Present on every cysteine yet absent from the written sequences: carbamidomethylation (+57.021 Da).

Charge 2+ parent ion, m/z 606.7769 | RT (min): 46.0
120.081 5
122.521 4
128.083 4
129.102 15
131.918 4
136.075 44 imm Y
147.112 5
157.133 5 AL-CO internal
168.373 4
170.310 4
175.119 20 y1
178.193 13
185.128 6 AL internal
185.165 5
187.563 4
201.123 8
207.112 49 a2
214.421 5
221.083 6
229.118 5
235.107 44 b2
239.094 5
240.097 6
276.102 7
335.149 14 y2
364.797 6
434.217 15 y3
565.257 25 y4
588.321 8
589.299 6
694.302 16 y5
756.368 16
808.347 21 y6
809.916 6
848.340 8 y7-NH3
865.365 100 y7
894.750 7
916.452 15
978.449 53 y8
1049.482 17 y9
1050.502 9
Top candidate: YALGNEMVCR (confidence 99%)
Modified residues: only the fixed ones
Formula: C50H81N15O16S2
Calculated monoisotopic mass: 1211.5427 Da
Precursor error: -2.9 ppm
Share of listed intensity explained: 71%
Protein: RPE-retinal G protein-coupled receptor (RGR, P47804)
Protein positions: 265-274
Taxon: Homo sapiens
Measured neutral mass: 1211.539 Da
Termini: one end was not made by the enzyme
Residues the ladder does not order: none

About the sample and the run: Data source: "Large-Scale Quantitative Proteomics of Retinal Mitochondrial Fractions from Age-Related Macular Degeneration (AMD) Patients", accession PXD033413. This sample is of Homo sapiens origin. Recorded for this sample: material: retinal pigment epithelium, organelle-enriched fraction; clinical group: no AMD (Minnesota Grading System stage 1). Digest: trypsin. Instrument = Orbitrap Fusion Lumos.